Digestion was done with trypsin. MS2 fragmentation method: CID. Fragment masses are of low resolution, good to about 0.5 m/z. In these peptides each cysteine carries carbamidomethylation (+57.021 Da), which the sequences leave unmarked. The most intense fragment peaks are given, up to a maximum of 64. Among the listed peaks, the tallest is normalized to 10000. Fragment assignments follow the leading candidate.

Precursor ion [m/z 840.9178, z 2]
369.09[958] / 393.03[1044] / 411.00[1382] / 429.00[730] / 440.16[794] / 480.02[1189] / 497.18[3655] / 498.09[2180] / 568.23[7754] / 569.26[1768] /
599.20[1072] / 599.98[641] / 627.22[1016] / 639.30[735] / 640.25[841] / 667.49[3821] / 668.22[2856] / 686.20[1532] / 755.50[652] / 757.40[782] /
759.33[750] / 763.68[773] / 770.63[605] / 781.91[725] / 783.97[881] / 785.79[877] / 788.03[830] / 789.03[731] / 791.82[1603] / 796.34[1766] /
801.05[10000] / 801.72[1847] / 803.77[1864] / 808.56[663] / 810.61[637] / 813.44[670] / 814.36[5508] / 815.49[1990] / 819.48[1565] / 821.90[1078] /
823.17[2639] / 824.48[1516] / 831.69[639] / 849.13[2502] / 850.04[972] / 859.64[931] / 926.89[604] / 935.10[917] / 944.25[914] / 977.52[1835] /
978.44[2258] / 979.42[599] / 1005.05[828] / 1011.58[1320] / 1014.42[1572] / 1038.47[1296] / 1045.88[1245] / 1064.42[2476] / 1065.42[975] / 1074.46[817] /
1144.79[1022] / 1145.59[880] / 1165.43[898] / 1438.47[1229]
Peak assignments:
* 497.18 = y4
* 568.23 = y5
* 667.49 = y6
* 814.36 = y7
* 977.52 = y8
* 1064.42 = y9
* 1165.43 = y10
* 429.00 = b4
* 1014.42 = b9
* 411.00 = b4-H2O
* 599.20 = b6-H2O
* 686.20 = b7-H2O
* 849.13 = b8-H2O
* 831.69 = p-H2O 2+
* 569.26 = y5 isotope
* 815.49 = y7 isotope
* 850.04 = b8-H2O isotope
* 1065.42 = y9 isotope
Ranking:
  (pyro)-QESTSTSYFVAPRPK, 0.99
Mods: cyclisation to pyroglutamate on the N-terminus; Error: +3.3 ppm; Backbone bonds with an ion: 8 of 14; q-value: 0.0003